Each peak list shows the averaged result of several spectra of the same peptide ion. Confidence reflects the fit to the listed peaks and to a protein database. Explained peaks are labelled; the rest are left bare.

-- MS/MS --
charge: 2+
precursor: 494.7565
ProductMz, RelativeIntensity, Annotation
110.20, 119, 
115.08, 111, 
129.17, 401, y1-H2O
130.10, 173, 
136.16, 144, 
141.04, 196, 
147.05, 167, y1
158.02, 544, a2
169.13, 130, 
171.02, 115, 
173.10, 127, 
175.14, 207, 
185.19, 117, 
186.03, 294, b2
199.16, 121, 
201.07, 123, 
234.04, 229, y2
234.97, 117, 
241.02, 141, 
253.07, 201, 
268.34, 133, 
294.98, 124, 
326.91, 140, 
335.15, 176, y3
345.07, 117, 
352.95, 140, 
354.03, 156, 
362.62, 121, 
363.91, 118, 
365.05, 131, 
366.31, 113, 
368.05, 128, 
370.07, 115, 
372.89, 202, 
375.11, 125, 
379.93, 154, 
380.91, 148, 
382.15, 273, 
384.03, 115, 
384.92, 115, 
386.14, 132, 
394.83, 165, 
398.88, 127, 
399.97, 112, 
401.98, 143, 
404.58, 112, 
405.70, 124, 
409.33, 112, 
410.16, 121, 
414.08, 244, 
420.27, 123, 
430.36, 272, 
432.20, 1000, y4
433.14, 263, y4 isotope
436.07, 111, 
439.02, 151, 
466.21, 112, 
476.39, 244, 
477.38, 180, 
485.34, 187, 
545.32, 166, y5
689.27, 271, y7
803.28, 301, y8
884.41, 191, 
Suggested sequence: NANGSLPTSK
How sure: 99%
Other candidates: none found
Monoisotopic mass: 987.4985 Da
Bonds covered: 7 of 9
Order not fixed by the main ion series: N1-A2, G4-S5

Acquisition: Organism: Zea mays. Fragmentation by HCD. Fragment m/z values are accurate only to about 0.5.